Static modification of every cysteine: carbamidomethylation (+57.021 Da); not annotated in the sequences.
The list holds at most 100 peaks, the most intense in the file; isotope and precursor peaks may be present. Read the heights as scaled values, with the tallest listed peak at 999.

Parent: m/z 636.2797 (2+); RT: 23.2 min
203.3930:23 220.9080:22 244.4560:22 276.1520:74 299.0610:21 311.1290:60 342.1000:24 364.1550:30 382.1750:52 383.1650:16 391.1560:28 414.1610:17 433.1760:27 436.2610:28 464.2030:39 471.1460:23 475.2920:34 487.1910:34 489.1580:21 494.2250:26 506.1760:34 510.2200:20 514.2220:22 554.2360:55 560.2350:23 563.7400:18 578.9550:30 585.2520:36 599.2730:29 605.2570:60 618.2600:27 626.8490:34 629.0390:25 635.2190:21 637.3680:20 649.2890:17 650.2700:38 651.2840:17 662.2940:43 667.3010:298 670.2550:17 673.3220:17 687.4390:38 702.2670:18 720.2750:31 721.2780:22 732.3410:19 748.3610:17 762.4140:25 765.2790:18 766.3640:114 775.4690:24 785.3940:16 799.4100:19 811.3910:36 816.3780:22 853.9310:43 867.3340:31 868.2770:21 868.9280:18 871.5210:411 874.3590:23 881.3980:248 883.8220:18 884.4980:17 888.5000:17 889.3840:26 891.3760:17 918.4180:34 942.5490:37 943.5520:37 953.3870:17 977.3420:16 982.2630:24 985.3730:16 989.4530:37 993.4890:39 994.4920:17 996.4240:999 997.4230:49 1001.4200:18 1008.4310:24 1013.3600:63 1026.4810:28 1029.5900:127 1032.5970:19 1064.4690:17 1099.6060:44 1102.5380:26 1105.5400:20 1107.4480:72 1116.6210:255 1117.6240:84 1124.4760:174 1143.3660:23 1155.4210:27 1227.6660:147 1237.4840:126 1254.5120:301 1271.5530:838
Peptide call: FQDDVDFETR
Estimated confidence: very high
Theoretical neutral mass: 1270.5466 Da | Precursor error: -1.4 ppm | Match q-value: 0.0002 | Protein match: Uncharacterized protein (PDIGIT_LOCUS9172, A0A9W4XWI8) | Location: 584-593
Fragment ions: 391.16 (b3), 489.16 (b4-NH3), 506.18 (b4), 554.24 (y9-NH3++), 605.26 (b5), 649.29 (y5-H2O), 650.27 (y5-NH3), 667.30 (y5), 702.27 (b6-H2O), 720.28 (b6), 721.28 (b6 isotope), 748.36 (y6-H2O), 766.36 (y6), 867.33 (b7), 881.40 (y7), 996.42 (y8), 997.42 (y8 isotope), 1107.45 (y9-NH3), 1124.48 (y9), 1271.55 (precursor)

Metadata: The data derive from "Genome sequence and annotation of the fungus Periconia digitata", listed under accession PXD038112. The biological source of the sample is Periconia digitata. The sample: strain: Y3 (CNCM I-4278); material: mycelium. Digestion: trypsin. Acquisition instrument: timsTOF Pro.